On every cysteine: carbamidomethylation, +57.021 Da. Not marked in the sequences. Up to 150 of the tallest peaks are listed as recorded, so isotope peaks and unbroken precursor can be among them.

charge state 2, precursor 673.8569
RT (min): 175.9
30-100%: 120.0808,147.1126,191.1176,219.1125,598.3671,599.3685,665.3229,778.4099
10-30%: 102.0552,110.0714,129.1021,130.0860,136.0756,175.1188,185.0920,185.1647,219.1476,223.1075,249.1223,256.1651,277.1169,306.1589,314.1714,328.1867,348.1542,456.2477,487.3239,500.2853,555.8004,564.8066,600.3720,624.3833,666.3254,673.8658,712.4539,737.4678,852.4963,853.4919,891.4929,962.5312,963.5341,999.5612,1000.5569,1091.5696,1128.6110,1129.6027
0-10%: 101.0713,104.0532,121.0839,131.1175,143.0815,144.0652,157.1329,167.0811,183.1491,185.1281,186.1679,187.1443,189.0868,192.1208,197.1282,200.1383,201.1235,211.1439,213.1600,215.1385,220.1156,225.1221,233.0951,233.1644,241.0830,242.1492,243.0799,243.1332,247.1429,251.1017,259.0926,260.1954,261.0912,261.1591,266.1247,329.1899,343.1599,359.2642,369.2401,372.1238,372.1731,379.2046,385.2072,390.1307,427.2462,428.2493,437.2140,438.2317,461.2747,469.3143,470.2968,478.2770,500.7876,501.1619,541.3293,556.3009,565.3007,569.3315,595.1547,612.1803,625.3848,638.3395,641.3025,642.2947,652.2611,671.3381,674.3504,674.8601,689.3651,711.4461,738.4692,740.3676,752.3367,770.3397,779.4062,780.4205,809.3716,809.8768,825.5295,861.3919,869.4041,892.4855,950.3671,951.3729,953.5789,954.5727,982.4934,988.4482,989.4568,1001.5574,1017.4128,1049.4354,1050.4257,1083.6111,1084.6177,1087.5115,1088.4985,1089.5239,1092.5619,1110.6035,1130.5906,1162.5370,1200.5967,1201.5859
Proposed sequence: AFEFDIHQVIK
Est. probability: 0.99
Modified residues: none | Theoretical neutral mass: 1345.7030 Da | Error: -2.8 ppm | Share of listed intensity explained: 47% | Bond coverage: 10 of 10 | Organism: Homo sapiens | Observed mass: 1345.699 Da
Ion assignments:
* 101.0713 = Imm-Q
* 102.0552 = Imm-E
* 110.0714 = Imm-H
* 120.0808 = Imm-F
* 121.0839 = Imm-F isotope
* 129.1021 = y1-H2O
* 130.0860 = y1-NH3
* 147.1126 = y1
* 185.1647 = internal VI-CO
* 186.1679 = internal VI-CO isotope
* 191.1176 = a2
* 192.1208 = a2 isotope
* 213.1600 = internal VI
* 219.1125 = b2
* 220.1156 = b2 isotope
* 249.1223 = internal FE-CO
* 260.1954 = y2
* 266.1247 = internal HQ
* 277.1169 = internal FE
* 348.1542 = b3
* 359.2642 = y3
* 369.2401 = y6++
* 469.3143 = y4-H2O
* 470.2968 = y4-NH3
* 478.2770 = internal IHQV
* 487.3239 = y4
* 500.2853 = y8++
* 500.7876 = y8++ isotope
* 555.8004 = y9-H2O++
* 556.3009 = y9-H2O++ isotope
* 564.8066 = y9++
* 624.3833 = y5
* 625.3848 = y5 isotope
* 638.3395 = y10++
* 737.4678 = y6
* 738.4692 = y6 isotope
* 852.4963 = y7
* 853.4919 = y7 isotope
* 988.4482 = b8
* 989.4568 = b8 isotope
* 999.5612 = y8
* 1000.5569 = y8 isotope
* 1001.5574 = y8 2nd isotope
* 1087.5115 = b9
* 1110.6035 = y9-H2O
* 1128.6110 = y9
* 1200.5967 = b10

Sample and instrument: Sampled organism(s): Homo sapiens. Conditions of this sample: material: peripheral blood mononuclear cell nuclear extract; treatment: none (nuclear proteome); extract: nuclear extract, FASP digest; method: label-free, SAX fractionation; fraction: SAX pH 6. Fragmentation: HCD.